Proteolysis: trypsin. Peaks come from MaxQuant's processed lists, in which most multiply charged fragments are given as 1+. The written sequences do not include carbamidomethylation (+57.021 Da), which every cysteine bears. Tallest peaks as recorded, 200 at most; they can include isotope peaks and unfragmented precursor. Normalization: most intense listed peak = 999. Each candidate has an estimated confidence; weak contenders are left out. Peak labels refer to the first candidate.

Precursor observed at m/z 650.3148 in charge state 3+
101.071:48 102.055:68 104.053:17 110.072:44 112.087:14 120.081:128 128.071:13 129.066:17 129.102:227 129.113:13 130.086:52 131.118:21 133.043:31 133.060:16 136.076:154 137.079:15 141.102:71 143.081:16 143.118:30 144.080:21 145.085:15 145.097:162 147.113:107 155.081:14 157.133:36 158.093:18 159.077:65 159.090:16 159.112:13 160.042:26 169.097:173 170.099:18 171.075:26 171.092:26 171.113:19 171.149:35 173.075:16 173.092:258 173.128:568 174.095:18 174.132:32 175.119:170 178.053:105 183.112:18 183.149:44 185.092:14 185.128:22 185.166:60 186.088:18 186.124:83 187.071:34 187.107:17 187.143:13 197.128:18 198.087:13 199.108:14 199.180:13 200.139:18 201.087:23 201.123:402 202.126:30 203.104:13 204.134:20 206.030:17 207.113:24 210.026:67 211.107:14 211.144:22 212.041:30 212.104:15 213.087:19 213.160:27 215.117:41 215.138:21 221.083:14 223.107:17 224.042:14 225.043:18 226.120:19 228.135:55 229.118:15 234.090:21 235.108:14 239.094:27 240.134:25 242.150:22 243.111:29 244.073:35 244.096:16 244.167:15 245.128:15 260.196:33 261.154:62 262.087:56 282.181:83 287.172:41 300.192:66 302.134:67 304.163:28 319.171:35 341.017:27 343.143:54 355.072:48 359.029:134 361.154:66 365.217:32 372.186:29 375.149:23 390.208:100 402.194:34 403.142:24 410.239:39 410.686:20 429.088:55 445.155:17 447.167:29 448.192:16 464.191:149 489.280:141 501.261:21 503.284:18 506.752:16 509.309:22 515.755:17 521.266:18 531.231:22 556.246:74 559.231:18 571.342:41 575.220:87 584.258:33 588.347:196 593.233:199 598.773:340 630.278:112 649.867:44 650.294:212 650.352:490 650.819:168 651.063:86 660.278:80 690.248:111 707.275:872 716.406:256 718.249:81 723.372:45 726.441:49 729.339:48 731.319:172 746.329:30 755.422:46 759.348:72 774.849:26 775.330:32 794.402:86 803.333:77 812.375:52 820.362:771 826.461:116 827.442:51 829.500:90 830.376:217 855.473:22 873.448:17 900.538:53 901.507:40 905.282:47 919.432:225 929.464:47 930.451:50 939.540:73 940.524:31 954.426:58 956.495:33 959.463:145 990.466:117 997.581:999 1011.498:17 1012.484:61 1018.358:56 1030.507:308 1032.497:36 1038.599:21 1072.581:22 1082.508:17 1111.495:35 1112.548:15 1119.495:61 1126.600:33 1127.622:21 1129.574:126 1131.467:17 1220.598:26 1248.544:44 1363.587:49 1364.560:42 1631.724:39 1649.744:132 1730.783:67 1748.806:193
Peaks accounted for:
707.275	y5
820.362	y6
173.128	a2
201.123	b2
1030.507	b10
173.092	internal EA-CO
919.432	y7
593.233	y4
1748.806	y15
175.119	y1
464.191	y3
959.463	b9
1649.744	y14
1129.574	b11
990.466	y8
690.248	y5-NH3
575.220	y4-H2O
186.124	internal GK
282.181	b3-H2O
803.333	y6-NH3
102.055	E immonium
1730.783	y15-H2O
300.192	b3
159.077	internal TG
1012.484	b10-H2O
1119.495	y9
185.166	internal LV-CO
228.135	internal LN
1363.587	y11
1248.544	y10
287.172	internal TGK
1631.724	y14-H2O
174.132	a2 M+1
133.043	C(cam) immonium
202.126	b2 M+1
746.329	y12(2+)
143.118	internal AV-CO
447.167	y3-NH3
304.163	y2
213.160	internal LV
774.849	y13(2+)
201.087	internal EA
410.686	y6(2+)
171.113	internal AV
158.093	y1-NH3
183.112	b2-H2O
200.139	internal LN-CO
174.095	internal EA-CO M+1
445.155	internal DEEA
515.755	b10(2+)
506.752	b10-H2O(2+)
1112.548	b11-NH3
112.087	R-NH3 immonium
129.113	R immonium
Leading candidate: SLVTGKDEEAVLNECER
Match probability: 0.99
Calculated monoisotopic mass: 1947.9208 Da
Cleavages seen: 15 of 16
Precursor neutral mass: 1947.923 Da